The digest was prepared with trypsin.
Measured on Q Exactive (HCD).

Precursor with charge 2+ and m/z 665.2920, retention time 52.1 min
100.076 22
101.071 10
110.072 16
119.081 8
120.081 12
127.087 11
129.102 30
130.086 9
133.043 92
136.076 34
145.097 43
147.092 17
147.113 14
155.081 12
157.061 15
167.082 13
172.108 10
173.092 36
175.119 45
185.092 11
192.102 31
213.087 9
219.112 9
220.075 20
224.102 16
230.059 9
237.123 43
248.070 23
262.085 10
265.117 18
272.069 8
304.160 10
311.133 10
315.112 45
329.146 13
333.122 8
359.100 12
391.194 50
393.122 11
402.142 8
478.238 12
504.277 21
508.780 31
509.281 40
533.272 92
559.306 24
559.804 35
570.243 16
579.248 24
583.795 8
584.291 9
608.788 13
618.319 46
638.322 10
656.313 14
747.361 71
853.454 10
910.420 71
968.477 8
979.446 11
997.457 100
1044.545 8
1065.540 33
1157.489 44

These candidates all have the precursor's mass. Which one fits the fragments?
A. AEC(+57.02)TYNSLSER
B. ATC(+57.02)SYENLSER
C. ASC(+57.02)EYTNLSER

Chosen: B (ATC(+57.02)SYENLSER). Matched b and y ions by option: 4 for A, 12 for B and 5 for C.

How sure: 0.99
Fragment assignments: y8 (997.457); Imm-C(cam) (133.043); y7 (910.420); y6 (747.361); y3 (391.194); y5 (618.319); y1 (175.119); b3-H2O (315.112); y9 (1157.489); a2 (145.097); b2 (173.092); Imm-Y (136.076); y9++ (579.248); internal C(+57.02)S (248.070); y4 (504.277); internal C(+57.02)S-CO (220.075); y9-H2O++ (570.243); b2-H2O (155.081); y8-H2O (979.446); internal TC(+57.02) (262.085); y2 (304.160); internal C(+57.02)S-H2O (230.059); b4-H2O (402.142); b3 (333.122)